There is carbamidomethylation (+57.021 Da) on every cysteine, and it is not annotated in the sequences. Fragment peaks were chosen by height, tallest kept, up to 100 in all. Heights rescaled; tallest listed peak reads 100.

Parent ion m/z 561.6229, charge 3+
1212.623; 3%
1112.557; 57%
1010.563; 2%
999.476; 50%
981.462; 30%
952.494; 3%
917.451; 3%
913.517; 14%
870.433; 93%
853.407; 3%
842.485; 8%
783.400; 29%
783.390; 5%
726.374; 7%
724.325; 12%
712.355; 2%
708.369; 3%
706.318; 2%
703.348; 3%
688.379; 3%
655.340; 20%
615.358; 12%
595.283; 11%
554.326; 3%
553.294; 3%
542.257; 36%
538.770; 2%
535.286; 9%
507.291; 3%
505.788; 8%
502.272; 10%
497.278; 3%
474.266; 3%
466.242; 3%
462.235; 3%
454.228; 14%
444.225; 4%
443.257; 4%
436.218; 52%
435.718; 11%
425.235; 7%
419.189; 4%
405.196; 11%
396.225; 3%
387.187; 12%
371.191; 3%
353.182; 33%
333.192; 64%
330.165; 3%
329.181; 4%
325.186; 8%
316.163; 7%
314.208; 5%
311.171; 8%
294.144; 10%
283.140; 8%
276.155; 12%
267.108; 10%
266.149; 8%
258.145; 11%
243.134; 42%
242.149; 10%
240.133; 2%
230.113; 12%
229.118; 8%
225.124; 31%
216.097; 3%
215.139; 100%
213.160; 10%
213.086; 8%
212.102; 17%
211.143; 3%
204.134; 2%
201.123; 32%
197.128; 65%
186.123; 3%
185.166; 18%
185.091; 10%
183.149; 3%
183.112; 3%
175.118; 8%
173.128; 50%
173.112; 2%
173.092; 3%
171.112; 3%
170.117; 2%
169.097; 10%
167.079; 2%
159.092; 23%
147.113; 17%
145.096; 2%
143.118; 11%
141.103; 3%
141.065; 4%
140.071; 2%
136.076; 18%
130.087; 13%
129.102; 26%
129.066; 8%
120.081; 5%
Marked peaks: y1 at 147.113 | y2 at 276.155 | y3 at 405.196 | y4 at 542.257 | y5 at 655.340 | y6 at 726.374 | y7 at 783.400 | y8 at 870.433 | y8^2+ at 435.718 | y9 at 999.476 | y10 at 1112.557 | b2 at 243.134 | b3 at 371.191 | y1-H2O at 129.102 | y1-NH3 at 130.087 | y2-H2O at 258.145 | y3-H2O at 387.187 | y6-H2O at 708.369 | y8-NH3 at 853.407 | y9-H2O at 981.462 | y13-NH3^2+ at 712.355 | b2-H2O at 225.124 | b3-H2O at 353.182 | b4-H2O at 454.228 | b5-H2O at 553.294 | a2 at 215.139 | internal GA at 129.066 | internal TV-CO at 173.128 | internal TV-H2O at 183.112 | internal VL-CO at 185.166 | internal TV at 201.123 | internal QT-H2O at 212.102 | internal VL at 213.160 | internal SGA at 216.097 | internal QT at 230.113 | internal LQ at 242.149 | internal HE at 267.108 | internal QTV-H2O at 311.171 | internal TVL at 314.208 | internal QTV at 329.181 | internal LES at 330.165
First choice: ELQTVLESGALHEEK (prob. 99%)
Mods: none | Mass error: -3.2 ppm | Share of listed intensity explained: 63% | Precursor neutral mass: 1681.847 Da | Residues the ladder does not order: E1-L2, T4-V5

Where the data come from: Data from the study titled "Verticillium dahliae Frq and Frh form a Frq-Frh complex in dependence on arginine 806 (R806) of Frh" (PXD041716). Sample organism: Verticillium dahliae JR2. Sample conditions: strain: JR2; material: mycelium; medium: simulated xylem medium; time: 2 days; extract: GFP pull-down eluate. Protease: trypsin. Instrument | Q Exactive HF. The peak lists were processed by MaxQuant, which moves fragments of known charge to their 1+ m/z.